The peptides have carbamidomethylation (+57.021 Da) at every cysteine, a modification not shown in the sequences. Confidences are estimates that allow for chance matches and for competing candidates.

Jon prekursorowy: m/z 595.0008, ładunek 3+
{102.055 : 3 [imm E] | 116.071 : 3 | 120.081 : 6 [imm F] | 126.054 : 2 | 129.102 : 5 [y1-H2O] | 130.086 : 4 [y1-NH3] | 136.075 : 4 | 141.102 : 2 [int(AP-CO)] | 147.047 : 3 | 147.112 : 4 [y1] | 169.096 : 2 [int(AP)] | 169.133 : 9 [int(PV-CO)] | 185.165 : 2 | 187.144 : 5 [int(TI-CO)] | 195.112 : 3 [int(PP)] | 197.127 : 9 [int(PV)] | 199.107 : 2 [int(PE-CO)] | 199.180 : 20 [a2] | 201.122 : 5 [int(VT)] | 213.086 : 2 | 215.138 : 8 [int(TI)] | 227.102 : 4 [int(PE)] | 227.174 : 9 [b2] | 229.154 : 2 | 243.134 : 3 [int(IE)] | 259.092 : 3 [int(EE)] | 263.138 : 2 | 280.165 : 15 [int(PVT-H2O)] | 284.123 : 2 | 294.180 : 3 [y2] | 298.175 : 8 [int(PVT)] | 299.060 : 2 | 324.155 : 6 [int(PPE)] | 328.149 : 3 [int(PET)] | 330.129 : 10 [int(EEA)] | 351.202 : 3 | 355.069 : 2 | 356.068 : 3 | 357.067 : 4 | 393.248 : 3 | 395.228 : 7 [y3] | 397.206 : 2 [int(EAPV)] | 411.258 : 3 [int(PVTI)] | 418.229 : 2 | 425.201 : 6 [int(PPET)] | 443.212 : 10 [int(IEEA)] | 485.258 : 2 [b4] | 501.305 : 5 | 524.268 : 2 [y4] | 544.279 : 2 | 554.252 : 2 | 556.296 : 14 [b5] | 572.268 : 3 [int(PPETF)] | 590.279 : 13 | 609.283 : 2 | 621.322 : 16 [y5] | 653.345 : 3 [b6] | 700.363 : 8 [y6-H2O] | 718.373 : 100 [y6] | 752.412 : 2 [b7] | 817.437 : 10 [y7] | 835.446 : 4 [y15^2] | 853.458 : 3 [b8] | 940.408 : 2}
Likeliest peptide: IIEEAPVTIVPPETFK
Confidence: 0.99
Modifications: none | Formula: C84H135N17O25 | Monoisotopic mass: 1781.9815 Da | Intensity explained: 84% | Bonds covered: 14 of 15 | Measured neutral mass: 1781.981 Da | Stretches of unproven order: none

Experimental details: The protease here was trypsin. Mass spectrometer used: Q Exactive. Charge deconvolution was applied to those fragments whose charge was readable.